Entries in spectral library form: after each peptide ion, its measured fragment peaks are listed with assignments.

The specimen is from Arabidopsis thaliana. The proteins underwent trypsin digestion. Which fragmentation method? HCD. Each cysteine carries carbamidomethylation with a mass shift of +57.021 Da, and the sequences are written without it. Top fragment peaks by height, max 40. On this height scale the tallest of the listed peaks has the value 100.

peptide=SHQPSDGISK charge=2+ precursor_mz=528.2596
<178.22, 100.0>
<225.10, 33.2> b2
<214.09, 21.1>
<353.16, 15.4> b3
<129.10, 15.3> y1-H2O
<703.36, 13.5> y7
<249.96, 13.1>
<230.96, 12.9>
<187.96, 8.8>
<449.72, 8.7>
<814.40, 8.6>
<467.84, 7.7>
<178.24, 7.6>
<110.07, 7.2> imm(H)
<234.14, 7.0> y2
<295.11, 7.0>
<197.10, 6.8> a2
<404.25, 6.1> y4
<130.09, 6.1> y1-NH3
<147.11, 5.9> y1
<150.95, 5.7>
<152.95, 5.3>
<185.97, 5.3>
<442.23, 5.1>
<481.84, 4.9>
<510.21, 4.8>
<813.41, 4.7> y8-H2O
<244.16, 4.4>
<263.00, 4.4>
<282.02, 4.3>
<232.96, 4.1>
<208.07, 4.0>
<120.08, 3.7>
<372.06, 3.7>
<357.14, 3.6> int. PSDG
<242.15, 3.6>
<170.96, 3.5>
<254.03, 3.5>
<264.01, 3.5>
<192.96, 3.5>
Reliability: 0.99